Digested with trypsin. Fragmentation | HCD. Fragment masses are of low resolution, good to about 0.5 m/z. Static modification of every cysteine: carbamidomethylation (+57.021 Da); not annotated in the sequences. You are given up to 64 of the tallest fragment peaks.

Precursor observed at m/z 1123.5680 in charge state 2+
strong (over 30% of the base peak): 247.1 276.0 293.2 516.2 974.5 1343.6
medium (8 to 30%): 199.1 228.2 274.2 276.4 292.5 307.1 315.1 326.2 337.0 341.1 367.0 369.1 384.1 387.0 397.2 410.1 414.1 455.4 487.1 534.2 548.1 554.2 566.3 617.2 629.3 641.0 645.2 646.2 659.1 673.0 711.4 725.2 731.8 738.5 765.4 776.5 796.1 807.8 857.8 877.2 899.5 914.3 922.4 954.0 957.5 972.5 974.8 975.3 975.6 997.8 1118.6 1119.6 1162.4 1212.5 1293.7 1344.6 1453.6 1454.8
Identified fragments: 307.1 [y2 +CK], 877.2 [y7], 974.5 [y8 +P], 1118.6 [y10 +GS], 1343.6 [y12 +PQ], 274.2 [b3 +ESG], 387.0 [b4 +L], 534.2 [b5 +F], 957.5 [y8-NH3], 1453.6 [y13-H2O], 1454.8 [y13-NH3], 199.1 [b2-H2O], 369.1 [b4-H2O], 516.2 [b5-H2O], 645.2 [b6-NH3], 972.5 [a9], 1119.6 [y10 13C], 1344.6 [y12 13C]
Suggested sequence: ESGLFQIQPQGSPPFLVNCK (90%)
PTMs: only the fixed ones
Elemental formula: C101H156N26O30S
Monoisotopic mass: 2245.1201 Da
Precursor mass error: +0.6 ppm
Cleavages seen: 8 of 19
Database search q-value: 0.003
Measured neutral mass: 2245.121 Da
Order not shown by the fragments: E1-G3, Q6-Q8, P9-Q10, G11-S12, P14-N18, C19-K20